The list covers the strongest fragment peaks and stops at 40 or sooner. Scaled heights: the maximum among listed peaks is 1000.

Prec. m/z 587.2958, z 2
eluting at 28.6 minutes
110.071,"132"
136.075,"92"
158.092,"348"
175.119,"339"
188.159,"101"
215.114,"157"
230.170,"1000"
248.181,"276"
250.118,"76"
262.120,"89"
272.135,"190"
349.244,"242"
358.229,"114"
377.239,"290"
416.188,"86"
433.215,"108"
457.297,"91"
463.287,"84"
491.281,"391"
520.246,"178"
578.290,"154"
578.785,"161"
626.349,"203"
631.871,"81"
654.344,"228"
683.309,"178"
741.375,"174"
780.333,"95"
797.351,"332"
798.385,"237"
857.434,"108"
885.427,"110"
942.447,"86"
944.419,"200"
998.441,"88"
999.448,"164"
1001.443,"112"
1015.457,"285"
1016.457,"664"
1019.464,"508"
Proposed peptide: [TMT6plex]-FNYSGSGGR - 99%
Mods: a TMT 6/10/11-plex tag on the N-terminus
Calculated mass: 1172.5777 Da
Mass error: -0.6 ppm
Cleavages seen: 7 of 8
Precursor neutral mass: 1172.577 Da
Order not fixed by the main ion series: G5-S6
Assignments:
136.075,Y immonium
158.092,y(1)-NH3
175.119,y(1)
215.114,y(2)-NH3
230.170,cleaved tag
272.135,y(3)-NH3
349.244,a(1)
377.239,b(1)
416.188,y(5)-NH3
433.215,y(5)
463.287,a(2)
491.281,b(2)
520.246,y(6)
578.290,precursor-H2O^2
578.785,precursor-NH3^2
626.349,a(3)
654.344,b(3)
683.309,y(7)
741.375,b(4)
797.351,y(8)
857.434,a(6)
885.427,b(6)
942.447,b(7)

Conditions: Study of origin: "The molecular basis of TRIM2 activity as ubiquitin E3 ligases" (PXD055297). The study covers Homo sapiens and Mus musculus. The sample: method: TMT isobaric labelling, high pH reversed-phase fractionation, nanoLC-MS/MS DDA; fraction: fraction 11. The proteins had been digested by trypsin. Spectra were acquired by HCD fragmentation.